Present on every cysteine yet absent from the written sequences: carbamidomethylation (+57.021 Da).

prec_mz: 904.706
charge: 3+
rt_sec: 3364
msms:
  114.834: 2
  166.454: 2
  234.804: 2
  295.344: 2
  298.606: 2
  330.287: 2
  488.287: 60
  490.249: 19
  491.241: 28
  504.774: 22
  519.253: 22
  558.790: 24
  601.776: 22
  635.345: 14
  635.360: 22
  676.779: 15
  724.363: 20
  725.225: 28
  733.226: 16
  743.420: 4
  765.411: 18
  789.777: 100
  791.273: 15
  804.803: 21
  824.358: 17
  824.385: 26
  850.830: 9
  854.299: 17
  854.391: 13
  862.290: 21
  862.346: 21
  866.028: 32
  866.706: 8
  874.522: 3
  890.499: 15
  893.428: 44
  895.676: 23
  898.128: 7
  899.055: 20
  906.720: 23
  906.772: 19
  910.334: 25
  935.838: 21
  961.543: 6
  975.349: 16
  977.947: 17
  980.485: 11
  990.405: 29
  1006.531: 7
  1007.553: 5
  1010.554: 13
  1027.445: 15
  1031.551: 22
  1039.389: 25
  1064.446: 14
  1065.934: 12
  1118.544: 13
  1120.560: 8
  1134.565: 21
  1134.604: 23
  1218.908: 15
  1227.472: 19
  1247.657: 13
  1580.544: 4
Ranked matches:
1. KELS[Phospho]EES[Phospho]EDEELQLEEFPMLK [0.90]
PTMs: phosphorylation on S4 and phosphorylation on S7; Molecular formula: C110H176N24O49P2S; Theoretical neutral mass: 2711.1214 Da; Matched intensity: 37%; Cleavages seen: 6 of 20; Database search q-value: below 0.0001; Protein's organism: Homo sapiens; Precursor neutral mass: 2711.096 Da; Stretches of unproven order: K1-E11, P18-K21
What each peak is:
m/z 488.287: y4
m/z 558.790: y9-H2O²⁺
m/z 635.360: y5
m/z 733.226: b11²⁺
m/z 789.777: b12²⁺
m/z 804.803: b13-H3PO4²⁺
m/z 893.428: y7
m/z 899.055: precursor-NH3³⁺
m/z 910.334: b14²⁺
m/z 990.405: b16-H3PO4²⁺
m/z 1006.531: y8
m/z 1039.389: b16²⁺
m/z 1134.604: y9
m/z 1247.657: y10

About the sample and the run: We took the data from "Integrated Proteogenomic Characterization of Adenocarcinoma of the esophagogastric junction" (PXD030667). Sample source (organism): Homo sapiens. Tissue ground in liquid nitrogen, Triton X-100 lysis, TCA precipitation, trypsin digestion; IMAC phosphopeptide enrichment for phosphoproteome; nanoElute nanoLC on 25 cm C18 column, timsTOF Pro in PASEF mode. Digest: trypsin.